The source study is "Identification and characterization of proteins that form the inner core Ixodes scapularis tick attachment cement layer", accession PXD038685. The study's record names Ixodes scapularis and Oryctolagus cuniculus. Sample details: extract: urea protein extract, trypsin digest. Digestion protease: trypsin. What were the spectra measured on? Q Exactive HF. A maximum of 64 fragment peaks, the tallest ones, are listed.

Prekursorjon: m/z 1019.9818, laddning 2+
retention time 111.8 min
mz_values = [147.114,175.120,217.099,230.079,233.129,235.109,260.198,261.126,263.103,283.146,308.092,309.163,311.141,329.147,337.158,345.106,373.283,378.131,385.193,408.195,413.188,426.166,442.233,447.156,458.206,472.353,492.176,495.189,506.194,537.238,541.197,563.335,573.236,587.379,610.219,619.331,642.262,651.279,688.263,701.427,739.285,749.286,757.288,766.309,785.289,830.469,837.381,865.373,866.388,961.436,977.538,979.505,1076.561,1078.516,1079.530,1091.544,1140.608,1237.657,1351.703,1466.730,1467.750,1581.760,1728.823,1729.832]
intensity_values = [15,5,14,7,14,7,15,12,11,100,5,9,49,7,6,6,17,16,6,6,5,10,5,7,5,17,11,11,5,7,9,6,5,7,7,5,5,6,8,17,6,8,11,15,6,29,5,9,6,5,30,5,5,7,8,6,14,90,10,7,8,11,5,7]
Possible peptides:
1. FYFDDNPYFENDVLIK 0.99
Chemical formula: C98H131N19O29 | Mass error: +6.4 ppm | Backbone bonds with an ion: 14 of 15 | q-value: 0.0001 | Precursor neutral mass: 2037.949 Da | Stretches of unproven order: F1-Y2
Marked peaks:
147.11 → y1
260.20 → y2
373.28 → y3
472.35 → y4
587.38 → y5
701.43 → y6
830.47 → y7
977.54 → y8
1140.61 → y9
1237.66 → y10
619.33 → y10++
1351.70 → y11
1466.73 → y12
1581.76 → y13
1728.82 → y14
311.14 → b2
458.21 → b3
573.24 → b4
688.26 → b5
785.29 → b6-NH3
283.15 → a2
230.08 → internal DN
233.13 → internal PY-CO
235.11 → internal FD-CO
261.13 → internal PY
263.10 → internal FD
329.15 → internal NDV
345.11 → internal DDN
378.13 → internal FDD
408.20 → internal PYF
426.17 → internal YFD
442.23 → internal NDVL
492.18 → internal FDDN
506.19 → internal FEND
537.24 → internal PYFE
541.20 → internal YFDD
651.28 → internal PYFEN
766.31 → internal PYFEND
1729.83 → y14 13C